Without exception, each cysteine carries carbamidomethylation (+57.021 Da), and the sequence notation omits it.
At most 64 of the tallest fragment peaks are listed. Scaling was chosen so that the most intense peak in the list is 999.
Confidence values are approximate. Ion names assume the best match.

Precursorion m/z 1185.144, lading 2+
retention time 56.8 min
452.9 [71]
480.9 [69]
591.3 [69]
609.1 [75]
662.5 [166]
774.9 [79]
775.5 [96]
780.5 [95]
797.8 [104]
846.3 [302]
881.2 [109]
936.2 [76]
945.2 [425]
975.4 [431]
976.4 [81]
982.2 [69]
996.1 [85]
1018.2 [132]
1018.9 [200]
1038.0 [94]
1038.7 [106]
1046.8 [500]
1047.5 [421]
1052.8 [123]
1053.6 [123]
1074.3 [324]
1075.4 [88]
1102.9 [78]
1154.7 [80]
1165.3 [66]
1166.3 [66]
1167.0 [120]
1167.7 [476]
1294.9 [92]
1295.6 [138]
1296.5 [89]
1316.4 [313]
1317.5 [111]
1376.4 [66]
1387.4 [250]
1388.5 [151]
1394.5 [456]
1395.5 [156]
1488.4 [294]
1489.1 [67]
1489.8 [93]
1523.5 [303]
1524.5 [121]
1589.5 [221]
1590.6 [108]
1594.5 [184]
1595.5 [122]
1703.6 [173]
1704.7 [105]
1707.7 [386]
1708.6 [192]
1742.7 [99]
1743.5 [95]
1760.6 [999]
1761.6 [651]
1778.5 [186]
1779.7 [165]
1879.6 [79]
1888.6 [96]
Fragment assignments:
452.9 a4
480.9 b4
609.1 b5
797.8 b15 2+
846.3 y8
881.2 b8
945.2 y18 2+
975.4 y9
976.4 y9 M+1
982.2 b9
1018.2 y19 2+
1038.0 y20-H2O 2+
1046.8 y20 2+
1074.3 y10
1075.4 y10 M+1
1165.3 b11-NH3
1295.6 b12
1296.5 b12 M+1
1316.4 y12
1317.5 y12 M+1
1376.4 b13-H2O
1387.4 y13
1388.5 y13 M+1
1394.5 b13
1395.5 b13 M+1
1488.4 y14
1523.5 b14
1524.5 b14 M+1
1589.5 y15
1590.6 y15 M+1
1594.5 b15
1595.5 b15 M+1
1703.6 y16
1704.7 y16 M+1
1707.7 b16
1708.6 b16 M+1
1742.7 y17-H2O
1743.5 y17-H2O M+1
1760.6 y17
1761.6 y17 M+1
1778.5 b17
1879.6 b18
1888.6 y18
Matches:
#1 YLGFKGNTTAELVEALATEITK (confident, 99%)
Mods: none
Molecular formula: C107H173N25O35
Explained intensity: 76%
Backbone bonds with an ion: 16 of 21
From protein: Aldehyde-alcohol dehydrogenase (C8U37_1337, A0A2T5I843)
Residues the ladder does not order: Y1-L2, E11-L12, E19-K22

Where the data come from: organism=Trichococcus patagoniensis. Experimental condition: strain: DSM 18806T; material: cells; treatment: growth at 30 °C; extract: French press lysate, in-gel tryptic digest; fraction: gel slice a. Digest: trypsin. Which instrument and fragmentation? LTQ Orbitrap and CID. Low-resolution MS/MS; allow 0.5 m/z on fragment masses.